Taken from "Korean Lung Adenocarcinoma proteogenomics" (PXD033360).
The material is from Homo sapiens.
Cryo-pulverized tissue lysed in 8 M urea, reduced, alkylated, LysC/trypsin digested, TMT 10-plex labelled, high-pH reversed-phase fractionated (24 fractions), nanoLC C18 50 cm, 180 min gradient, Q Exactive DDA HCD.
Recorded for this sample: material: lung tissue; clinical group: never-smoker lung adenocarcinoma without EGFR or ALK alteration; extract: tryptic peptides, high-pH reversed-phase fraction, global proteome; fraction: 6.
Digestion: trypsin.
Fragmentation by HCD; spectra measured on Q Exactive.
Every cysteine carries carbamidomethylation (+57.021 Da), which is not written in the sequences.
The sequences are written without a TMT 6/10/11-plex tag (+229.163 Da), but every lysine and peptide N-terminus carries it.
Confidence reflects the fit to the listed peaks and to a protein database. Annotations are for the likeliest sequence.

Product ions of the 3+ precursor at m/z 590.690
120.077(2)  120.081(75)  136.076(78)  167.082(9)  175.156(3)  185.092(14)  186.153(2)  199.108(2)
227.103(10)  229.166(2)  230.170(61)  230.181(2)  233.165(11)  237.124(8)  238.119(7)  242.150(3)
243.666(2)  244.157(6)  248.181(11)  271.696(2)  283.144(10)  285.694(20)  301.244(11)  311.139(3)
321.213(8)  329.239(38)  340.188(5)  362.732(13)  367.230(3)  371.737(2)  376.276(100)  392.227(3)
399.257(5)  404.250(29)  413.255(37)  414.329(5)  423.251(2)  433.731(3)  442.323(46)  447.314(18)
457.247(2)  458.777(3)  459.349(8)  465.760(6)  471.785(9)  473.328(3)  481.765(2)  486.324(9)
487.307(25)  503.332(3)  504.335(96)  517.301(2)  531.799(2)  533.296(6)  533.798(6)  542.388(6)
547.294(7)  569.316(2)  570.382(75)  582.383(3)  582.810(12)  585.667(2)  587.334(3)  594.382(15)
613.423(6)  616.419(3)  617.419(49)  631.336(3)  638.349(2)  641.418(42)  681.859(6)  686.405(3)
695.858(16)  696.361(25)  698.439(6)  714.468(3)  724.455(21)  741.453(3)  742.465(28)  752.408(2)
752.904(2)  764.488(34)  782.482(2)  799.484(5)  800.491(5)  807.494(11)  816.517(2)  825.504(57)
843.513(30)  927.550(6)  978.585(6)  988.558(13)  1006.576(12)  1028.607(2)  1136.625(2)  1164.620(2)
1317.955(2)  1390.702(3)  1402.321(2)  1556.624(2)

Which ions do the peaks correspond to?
[(120.081, "immonium F"), (136.076, "immonium Y"), (230.170, "intact tag"), (242.150, "int IQ"), (244.157, "y2-NH3++"), (283.144, "int YF-CO"), (301.244, "a1"), (311.139, "int YF"), (329.239, "b1"), (376.276, "y1"), (414.329, "a2"), (442.323, "b2"), (486.324, "y2-H2O"), (487.307, "y2-NH3"), (504.335, "y2"), (542.388, "a3"), (570.382, "b3"), (613.423, "a4"), (617.419, "y3"), (641.418, "b4"), (714.468, "a5"), (724.455, "b5-H2O"), (742.465, "b5"), (764.488, "y4"), (825.504, "b6-H2O"), (843.513, "b6"), (927.550, "y5"), (978.585, "a7"), (988.558, "b7-H2O"), (1006.576, "b7"), (1028.607, "y6"), (1136.625, "b8-NH3")]

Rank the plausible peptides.
VIQATTYFLQK
Assignment confidence: 0.99
Other possibilities: none found